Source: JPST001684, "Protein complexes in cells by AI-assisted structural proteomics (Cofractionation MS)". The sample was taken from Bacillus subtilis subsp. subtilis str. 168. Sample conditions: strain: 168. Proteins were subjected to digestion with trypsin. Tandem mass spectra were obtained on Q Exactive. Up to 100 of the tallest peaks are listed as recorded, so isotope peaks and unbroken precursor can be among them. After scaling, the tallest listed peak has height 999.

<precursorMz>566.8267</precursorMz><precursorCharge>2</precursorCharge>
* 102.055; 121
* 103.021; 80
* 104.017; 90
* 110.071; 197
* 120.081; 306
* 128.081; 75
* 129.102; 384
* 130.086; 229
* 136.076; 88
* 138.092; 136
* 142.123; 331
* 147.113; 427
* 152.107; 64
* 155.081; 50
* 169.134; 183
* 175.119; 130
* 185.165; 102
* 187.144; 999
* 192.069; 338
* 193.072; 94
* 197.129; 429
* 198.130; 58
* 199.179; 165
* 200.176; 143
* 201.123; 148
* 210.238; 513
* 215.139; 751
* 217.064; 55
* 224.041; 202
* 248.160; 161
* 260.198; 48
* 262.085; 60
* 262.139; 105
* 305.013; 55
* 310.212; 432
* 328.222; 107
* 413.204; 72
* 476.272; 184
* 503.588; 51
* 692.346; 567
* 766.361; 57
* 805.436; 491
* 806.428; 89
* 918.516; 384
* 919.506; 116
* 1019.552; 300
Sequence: ITILSETLDK
Estimated confidence: confident, 99%
Other possibilities: none found
Calculated mass: 1131.6387 Da
Explained intensity: 60%
Protein match: Uncharacterized protein YceG (yceG, O34809)
Organism: Bacillus subtilis
Fragment ions:
102.055 imm E
129.102 y1-18
130.086 y1-17
147.113 y1
187.144 a2
197.129 b2-18
198.130 b2-18 M+1
201.123 LS internal
215.139 b2
262.139 y2
310.212 b3-18
328.222 b3
476.272 y4
692.346 y6
805.436 y7
918.516 y8
1019.552 y9